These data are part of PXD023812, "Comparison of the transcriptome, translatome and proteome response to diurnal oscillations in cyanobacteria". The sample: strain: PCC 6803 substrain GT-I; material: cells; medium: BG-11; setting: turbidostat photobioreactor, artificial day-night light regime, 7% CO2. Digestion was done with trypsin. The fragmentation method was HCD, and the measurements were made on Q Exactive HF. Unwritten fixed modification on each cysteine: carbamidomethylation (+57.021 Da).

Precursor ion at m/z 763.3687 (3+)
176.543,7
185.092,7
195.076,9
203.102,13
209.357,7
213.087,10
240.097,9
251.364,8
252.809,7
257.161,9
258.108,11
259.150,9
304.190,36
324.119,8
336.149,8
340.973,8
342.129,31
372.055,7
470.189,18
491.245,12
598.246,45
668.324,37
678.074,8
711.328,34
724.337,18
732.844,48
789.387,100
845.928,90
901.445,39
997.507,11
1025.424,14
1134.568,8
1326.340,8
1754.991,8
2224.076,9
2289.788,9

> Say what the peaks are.
| m/z | ion |
|---|---|
| 491.245 | y4 |
| 997.507 | y8 |
| 1134.568 | y9 |
| 668.324 | y11(2+) |
| 732.844 | y12(2+) |
| 789.387 | y13(2+) |
| 845.928 | y14(2+) |
| 213.087 | b2 |
| 342.129 | b3 |
| 470.189 | b4 |
| 598.246 | b5 |
| 711.328 | b6 |
| 257.161 | y2-H2O |
| 724.337 | y12-NH3(2+) |
| 901.445 | y15-NH3(2+) |
| 195.076 | b2-H2O |
| 324.119 | b3-H2O |
| 185.092 | a2 |
| 240.097 | internal EQ-H2O |
| 258.108 | internal EQ |

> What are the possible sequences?
  [Gln->pyro-Glu]-QTEQQLIESNHHLQQSEQK (prob. 99%)

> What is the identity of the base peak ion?
The annotation at m/z 789.387 is y13(2+), which stands for the last 13 residues (IESNHHLQQSEQK), charge 2+.